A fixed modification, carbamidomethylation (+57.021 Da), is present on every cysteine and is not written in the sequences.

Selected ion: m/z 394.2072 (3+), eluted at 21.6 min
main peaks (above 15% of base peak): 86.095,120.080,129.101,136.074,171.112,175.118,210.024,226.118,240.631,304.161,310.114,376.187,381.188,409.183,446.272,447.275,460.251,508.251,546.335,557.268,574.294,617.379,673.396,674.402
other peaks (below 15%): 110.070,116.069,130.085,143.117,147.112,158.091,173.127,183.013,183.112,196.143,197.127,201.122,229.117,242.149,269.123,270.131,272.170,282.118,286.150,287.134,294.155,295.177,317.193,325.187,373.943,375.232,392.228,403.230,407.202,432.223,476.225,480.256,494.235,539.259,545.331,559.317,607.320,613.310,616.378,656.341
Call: N[+0.9840]GHVVVNGVER
Probability: 95%
Mods: deamidation on N1; Monoisotopic mass: 1179.5996 Da; Error: +0.1 ppm; Intensity explained: 44%
Annotation: 175.118 = y1, 304.161 = y2, 403.230 = y3, 460.251 = y4, 574.294 = y5, 310.114 = b3, 409.183 = b4, 508.251 = b5, 607.320 = b6, 158.091 = y1-NH3, 286.150 = y2-H2O, 287.134 = y2-NH3, 557.268 = y5-NH3, 656.341 = y6-NH3, 282.118 = a3, 381.188 = a4, 480.256 = a5, 201.122 = int VE-CO, 229.117 = int VE, 294.155 = int GHV, 110.070 = imm(H)

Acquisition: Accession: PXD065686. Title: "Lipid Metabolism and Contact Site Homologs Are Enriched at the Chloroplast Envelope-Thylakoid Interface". The biological source of the sample is Lathyrus oleraceus. Sample details: material: chloroplast membrane fraction; extract: sucrose gradient membrane fraction, in-gel tryptic digest. Digestion enzyme: trypsin. Measured on Orbitrap Eclipse.